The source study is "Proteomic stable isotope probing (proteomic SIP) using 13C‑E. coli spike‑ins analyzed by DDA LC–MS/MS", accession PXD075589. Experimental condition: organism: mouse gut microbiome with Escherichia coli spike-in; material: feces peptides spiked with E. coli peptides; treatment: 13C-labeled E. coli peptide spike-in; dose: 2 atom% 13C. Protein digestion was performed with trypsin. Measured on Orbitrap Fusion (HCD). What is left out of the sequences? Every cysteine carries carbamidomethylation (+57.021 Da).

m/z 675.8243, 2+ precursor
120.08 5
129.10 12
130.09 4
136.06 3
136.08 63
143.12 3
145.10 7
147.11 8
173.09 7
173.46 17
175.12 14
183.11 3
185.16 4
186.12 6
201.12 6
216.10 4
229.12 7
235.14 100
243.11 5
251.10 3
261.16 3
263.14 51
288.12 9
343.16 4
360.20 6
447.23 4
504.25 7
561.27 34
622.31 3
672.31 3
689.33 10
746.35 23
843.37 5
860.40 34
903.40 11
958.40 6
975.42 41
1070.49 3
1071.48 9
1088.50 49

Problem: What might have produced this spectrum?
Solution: {"YVLDNGQGGSGQR": 0.99}

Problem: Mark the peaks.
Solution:
136.08  Y immonium
175.12  y1
201.12  LD-28 internal
229.12  LD internal
235.14  a2
243.11  GQG internal
263.14  b2
343.16  LDN internal
360.20  y3
447.23  y4
504.25  y5
561.27  y6
672.31  y7-17
689.33  y7
746.35  y8
843.37  y9-17
860.40  y9
958.40  y10-17
975.42  y10
1070.49  y11-18
1071.48  y11-17
1088.50  y11

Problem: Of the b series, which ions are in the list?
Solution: b2.

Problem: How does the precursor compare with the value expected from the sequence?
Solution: Theoretical m/z = 675.8235, thus error = +1.2 ppm.